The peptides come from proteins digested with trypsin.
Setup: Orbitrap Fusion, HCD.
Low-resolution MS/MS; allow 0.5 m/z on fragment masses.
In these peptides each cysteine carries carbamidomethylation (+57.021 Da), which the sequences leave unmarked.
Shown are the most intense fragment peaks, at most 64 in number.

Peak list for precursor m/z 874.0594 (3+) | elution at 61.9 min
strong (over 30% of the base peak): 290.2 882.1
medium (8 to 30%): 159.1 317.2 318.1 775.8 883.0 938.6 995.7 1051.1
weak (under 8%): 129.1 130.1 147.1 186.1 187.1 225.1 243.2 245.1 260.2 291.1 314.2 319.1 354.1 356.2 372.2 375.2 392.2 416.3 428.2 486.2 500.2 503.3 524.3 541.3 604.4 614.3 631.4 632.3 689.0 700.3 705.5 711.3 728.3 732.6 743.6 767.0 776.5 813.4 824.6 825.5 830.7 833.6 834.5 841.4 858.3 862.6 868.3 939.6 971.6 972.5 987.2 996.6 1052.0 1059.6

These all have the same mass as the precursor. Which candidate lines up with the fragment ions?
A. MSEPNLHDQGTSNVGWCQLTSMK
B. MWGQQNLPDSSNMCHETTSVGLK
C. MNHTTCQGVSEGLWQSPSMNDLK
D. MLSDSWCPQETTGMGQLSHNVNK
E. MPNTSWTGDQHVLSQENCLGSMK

Answer: B

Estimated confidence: 99%
Fragment ions:
mz,ion
882.1,y16²⁺
290.2,a2
318.1,b2
938.6,y17²⁺
775.8,y14²⁺
995.7,y18²⁺
317.2,y3
159.1,imm W
705.5,y7
833.6,y15²⁺
375.2,b3
130.1,y1-NH3
971.6,y9
858.3,b7
732.6,y13²⁺
147.1,y1
841.4,b7-NH3
631.4,b5
129.1,y1-H2O
604.4,y6
689.0,y12²⁺
728.3,b6-NH3
972.5,y9 iso1
416.3,y4
260.2,y2